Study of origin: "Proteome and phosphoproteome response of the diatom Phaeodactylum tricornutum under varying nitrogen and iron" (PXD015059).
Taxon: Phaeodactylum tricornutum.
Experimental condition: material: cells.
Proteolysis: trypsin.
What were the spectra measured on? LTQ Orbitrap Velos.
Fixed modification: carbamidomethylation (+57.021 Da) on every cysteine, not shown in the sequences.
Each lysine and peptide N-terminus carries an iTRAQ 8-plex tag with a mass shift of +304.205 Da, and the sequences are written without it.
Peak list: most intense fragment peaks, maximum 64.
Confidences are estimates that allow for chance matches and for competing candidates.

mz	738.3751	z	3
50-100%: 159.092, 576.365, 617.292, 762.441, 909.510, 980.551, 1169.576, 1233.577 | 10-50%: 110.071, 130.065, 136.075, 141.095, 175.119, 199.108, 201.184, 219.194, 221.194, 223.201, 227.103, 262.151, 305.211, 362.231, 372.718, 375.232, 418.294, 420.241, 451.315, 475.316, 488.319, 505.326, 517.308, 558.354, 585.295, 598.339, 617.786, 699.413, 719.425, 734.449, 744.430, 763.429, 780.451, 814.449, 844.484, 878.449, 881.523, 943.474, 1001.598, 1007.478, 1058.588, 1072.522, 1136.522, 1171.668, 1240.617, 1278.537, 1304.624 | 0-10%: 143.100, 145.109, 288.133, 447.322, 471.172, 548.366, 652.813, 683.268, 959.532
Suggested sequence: GLTWFAPEEDQM(ox)LLSR (99%)
PTMs: oxidation on M12
Chemical formula: C92[13C]7H153N24[15N]O30S
Calculated mass: 2212.1141 Da
Explained intensity: 68%
Protein: ATP-dependent zinc metalloprotease FtsH (ftsH, A0A6B9XNC3)
Location: 471-486
Organism: Phaeodactylum tricornutum
Precursor neutral mass: 2212.103 Da
Interpreted peaks: 159.092 = imm. W | 175.119 = y1+ | 199.108 = internal PE-CO | 227.103 = internal PE | 262.151 = y2+ | 288.133 = internal TW | 305.211 = whole tag | 362.231 = b1+ | 375.232 = y3+ | 447.322 = a2+ | 471.172 = internal PEED | 475.316 = b2+ | 488.319 = y4+ | 548.366 = a3+ | 558.354 = b3-H2O+ | 576.365 = b3+ | 585.295 = y10-CH4SO++ | 617.292 = y10++ | 652.813 = y11++ | 699.413 = y6-CH4SO+ | 734.449 = a4+ | 744.430 = b4-H2O+ | 762.441 = b4+ | 878.449 = y7+ | 881.523 = a5+ | 909.510 = b5+ | 980.551 = b6+ | 1007.478 = y8+ | 1072.522 = y9-CH4SO+ | 1136.522 = y9+ | 1169.576 = y10-CH4SO+ | 1233.577 = y10+ | 1240.617 = y11-CH4SO+ | 1304.624 = y11+